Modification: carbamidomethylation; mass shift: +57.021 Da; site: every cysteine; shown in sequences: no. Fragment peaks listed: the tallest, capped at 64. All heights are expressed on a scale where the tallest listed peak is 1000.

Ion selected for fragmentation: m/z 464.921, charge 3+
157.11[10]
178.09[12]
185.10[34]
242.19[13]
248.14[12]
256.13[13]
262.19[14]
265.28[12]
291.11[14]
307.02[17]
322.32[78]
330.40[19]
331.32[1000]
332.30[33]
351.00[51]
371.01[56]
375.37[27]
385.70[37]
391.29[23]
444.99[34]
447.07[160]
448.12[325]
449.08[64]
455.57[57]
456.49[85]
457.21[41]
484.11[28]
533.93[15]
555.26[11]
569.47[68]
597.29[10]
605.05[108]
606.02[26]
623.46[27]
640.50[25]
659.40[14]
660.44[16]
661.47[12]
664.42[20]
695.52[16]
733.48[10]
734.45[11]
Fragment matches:
ion	m/z
y7-NH3(2+)	447.07
y7(2+)	455.57
b3	371.01
b4	484.11
y10(2+)	640.50
Rank 1: IEQLNERIYSK, good
Modifications: none; Chemical formula: C61H101N17O20; Theoretical neutral mass: 1391.7409 Da; Intensity explained: 12%; Source protein: Autophagy-related protein 14 (ATG14, P38270); Species: Saccharomyces cerevisiae

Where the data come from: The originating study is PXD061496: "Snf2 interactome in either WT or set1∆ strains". Sample: Saccharomyces cerevisiae. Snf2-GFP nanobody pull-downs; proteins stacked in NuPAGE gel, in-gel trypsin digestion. enzyme=trypsin. The instrument was Orbitrap Fusion. Fragment tolerance: 0.5 m/z.